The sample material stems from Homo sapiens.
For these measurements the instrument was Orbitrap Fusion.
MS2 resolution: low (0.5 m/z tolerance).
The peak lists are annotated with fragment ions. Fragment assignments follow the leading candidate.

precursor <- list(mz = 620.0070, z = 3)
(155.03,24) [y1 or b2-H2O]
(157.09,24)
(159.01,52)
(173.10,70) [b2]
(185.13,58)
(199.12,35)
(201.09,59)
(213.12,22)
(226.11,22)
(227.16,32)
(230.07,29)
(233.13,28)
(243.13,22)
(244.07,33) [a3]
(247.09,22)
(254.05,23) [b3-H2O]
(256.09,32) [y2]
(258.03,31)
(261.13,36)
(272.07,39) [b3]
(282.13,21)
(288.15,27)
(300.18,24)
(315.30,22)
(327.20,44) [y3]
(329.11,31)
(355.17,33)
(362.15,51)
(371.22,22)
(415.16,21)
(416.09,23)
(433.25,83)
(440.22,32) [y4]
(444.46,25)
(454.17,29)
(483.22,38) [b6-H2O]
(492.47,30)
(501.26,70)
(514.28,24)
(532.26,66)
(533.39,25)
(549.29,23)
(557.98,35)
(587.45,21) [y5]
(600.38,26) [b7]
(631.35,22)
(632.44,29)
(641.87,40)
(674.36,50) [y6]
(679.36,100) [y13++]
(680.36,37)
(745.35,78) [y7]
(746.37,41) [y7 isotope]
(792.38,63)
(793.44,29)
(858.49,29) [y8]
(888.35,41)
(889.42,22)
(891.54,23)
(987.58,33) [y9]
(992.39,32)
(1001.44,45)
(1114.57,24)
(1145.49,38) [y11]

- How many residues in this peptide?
  Length: 19 residues.

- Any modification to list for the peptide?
  Yes. Mods: a heavy SILAC label on K19.

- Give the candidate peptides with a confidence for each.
  DGVSAAVISAELASFLATK[Label:13C(6)15N(2)] (confidence 99%)

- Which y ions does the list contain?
  y2, y3, y4, y5, y6, y7, y8, y9, y11 and y13.

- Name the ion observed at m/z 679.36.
  The ion at m/z 679.36 is y13++, corresponding to the last 13 residues (VISAELASFLATK), charge 2+.

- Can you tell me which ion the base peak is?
  The signal at m/z 679.36 is annotated y13++: the last 13 residues (VISAELASFLATK), charge 2+.

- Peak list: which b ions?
  b2, b3 and b7.